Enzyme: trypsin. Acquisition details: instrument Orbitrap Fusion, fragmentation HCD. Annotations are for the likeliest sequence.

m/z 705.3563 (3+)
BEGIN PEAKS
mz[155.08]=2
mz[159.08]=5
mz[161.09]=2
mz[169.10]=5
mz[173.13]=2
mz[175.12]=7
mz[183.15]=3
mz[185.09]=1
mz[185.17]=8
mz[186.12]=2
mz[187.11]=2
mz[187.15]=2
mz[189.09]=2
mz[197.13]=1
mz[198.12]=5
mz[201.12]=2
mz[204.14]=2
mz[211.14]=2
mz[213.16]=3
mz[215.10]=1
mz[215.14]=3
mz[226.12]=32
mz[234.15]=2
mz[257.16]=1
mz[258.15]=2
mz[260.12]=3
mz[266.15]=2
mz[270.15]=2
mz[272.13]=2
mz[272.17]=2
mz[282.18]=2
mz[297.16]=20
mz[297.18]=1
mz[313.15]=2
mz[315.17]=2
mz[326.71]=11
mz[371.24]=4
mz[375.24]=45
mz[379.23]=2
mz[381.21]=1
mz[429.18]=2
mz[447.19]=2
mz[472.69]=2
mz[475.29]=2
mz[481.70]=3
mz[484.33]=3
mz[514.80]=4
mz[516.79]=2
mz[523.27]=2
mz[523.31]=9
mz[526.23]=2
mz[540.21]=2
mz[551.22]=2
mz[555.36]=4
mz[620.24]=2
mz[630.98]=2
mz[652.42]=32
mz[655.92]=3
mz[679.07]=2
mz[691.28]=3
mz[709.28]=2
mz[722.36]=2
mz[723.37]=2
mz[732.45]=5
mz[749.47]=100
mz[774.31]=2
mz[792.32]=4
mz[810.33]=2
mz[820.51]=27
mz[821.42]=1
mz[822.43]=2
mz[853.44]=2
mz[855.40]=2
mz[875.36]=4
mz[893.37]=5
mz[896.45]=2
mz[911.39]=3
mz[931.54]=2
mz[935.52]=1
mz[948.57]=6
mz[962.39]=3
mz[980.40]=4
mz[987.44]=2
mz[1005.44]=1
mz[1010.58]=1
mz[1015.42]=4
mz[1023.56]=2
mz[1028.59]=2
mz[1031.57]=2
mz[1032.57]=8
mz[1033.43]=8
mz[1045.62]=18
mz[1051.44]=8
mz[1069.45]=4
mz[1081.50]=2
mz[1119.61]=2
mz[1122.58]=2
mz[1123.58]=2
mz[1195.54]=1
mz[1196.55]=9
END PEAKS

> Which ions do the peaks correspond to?
* 749.47 = y7
* 375.24 = y7++
* 652.42 = y6
* 226.12 = internal PQ
* 820.51 = y8
* 297.16 = internal APQ
* 1045.62 = y10
* 326.71 = y6++
* 523.31 = y10++
* 1051.44 = b12-H2O
* 175.12 = y1
* 948.57 = y9
* 159.08 = b2
* 893.37 = b10-H2O
* 732.45 = y7-NH3
* 169.10 = internal AP
* 198.12 = internal PQ-CO
* 371.24 = y3
* 514.80 = y10-NH3++
* 1069.45 = b12
* 980.40 = b11-H2O
* 792.32 = b9-H2O
* 555.36 = y5
* 183.15 = internal LP-CO
* 911.39 = b10
* 484.33 = y4
* 260.12 = b3
* 691.28 = b8-H2O
* 186.12 = y3++
* 810.33 = b9
* 189.09 = internal TS
* 709.28 = b8
* 282.18 = internal PAL
* 620.24 = b7-H2O
* 211.14 = internal LP
* 931.54 = y9-NH3
* 161.09 = internal TS-CO
* 379.23 = internal PPAL
* 266.15 = internal APP
* 1028.59 = y10-NH3
* 257.16 = y2-NH3
* 197.13 = internal PV

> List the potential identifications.
* SATGSSM(ox)ATTSAPQAPPALPVR (99%)

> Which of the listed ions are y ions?
y1, y3, y4, y5, y6, y7, y8, y9 and y10.